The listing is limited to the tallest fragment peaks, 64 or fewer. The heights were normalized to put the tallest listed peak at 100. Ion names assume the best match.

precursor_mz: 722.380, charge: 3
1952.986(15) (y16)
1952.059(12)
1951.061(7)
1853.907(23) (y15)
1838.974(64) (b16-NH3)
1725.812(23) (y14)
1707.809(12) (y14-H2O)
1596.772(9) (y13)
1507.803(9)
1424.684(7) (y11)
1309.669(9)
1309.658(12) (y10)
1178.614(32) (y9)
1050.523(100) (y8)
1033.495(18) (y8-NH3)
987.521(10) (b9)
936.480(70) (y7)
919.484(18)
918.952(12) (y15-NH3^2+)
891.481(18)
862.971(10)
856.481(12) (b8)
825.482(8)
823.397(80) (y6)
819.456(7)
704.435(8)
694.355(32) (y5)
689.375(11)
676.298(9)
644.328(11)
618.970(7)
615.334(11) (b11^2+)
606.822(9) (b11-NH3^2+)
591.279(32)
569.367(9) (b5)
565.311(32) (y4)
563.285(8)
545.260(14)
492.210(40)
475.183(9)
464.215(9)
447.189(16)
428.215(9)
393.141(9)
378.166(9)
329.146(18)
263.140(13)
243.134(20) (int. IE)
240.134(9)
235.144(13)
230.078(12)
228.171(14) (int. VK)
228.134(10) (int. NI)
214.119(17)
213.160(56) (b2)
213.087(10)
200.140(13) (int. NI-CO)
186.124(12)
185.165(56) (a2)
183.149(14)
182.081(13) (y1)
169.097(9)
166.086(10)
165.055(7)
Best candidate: LVVKEATDMKNIEEVRQY - 0.99
Modified residues: none
Calculated monoisotopic mass: 2164.1198 Da
Share of listed intensity explained: 64%
Protein match: T-complex protein 1 subunit theta (cct-8, Q9N358)
Protein positions: 145-162
Taxon: Caenorhabditis elegans
Precursor neutral mass: 2164.118 Da

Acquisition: Species sampled: Caenorhabditis elegans. Conditions of this sample: strain: syp-4::ha(ie29); gfp::cosa-1(meIs8); genotype: HA-tagged SYP-4, GFP-tagged COSA-1; material: meiotic nuclei from germline; time: young adult (48 hours after L1); medium: peptone-enriched nematode growth medium with E. coli OP50; treatment: bait: anti-HA antibody (SYP-4::HA); extract: anti-HA immunoprecipitation, in-gel digestion. Digestion protease: chymotrypsin.